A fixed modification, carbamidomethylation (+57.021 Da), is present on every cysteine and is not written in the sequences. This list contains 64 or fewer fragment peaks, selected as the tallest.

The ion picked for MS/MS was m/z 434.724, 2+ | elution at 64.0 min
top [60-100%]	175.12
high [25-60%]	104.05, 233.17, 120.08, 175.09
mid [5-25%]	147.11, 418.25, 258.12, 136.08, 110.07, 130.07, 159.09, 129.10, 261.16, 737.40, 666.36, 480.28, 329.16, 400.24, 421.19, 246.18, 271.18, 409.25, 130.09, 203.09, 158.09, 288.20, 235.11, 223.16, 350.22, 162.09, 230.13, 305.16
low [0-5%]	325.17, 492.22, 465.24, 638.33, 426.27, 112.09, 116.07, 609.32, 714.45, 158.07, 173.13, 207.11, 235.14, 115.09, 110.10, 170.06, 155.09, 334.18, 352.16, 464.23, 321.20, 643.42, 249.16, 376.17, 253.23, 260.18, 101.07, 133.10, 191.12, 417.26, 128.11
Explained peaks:
immonium M: 104.05
y1-H2O: 129.10
y1-NH3: 130.09
immonium Y: 136.08
y1: 147.11
immonium W: 159.09
a2: 175.09
b2: 203.09
y2: 246.18
y5-NH3²⁺: 325.17
AWA internal: 329.16
y3: 409.25
WAY internal: 421.19
y4: 480.28
y5: 666.36
y6: 737.40
Matches:
  MAWAYVK 0.99
Modifications: none; Calculated mass: 867.4313 Da; Share of listed intensity explained: 39%; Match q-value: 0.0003

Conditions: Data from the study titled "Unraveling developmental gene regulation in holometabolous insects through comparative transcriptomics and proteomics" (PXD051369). Organism(s): Bombyx mori. The sample: material: whole animal; time: pupa, day 3 post-pupation; stage: pupa. The enzyme used for digestion was trypsin. Mass spectrometer: Orbitrap Exploris 480. Fragmentation method: HCD.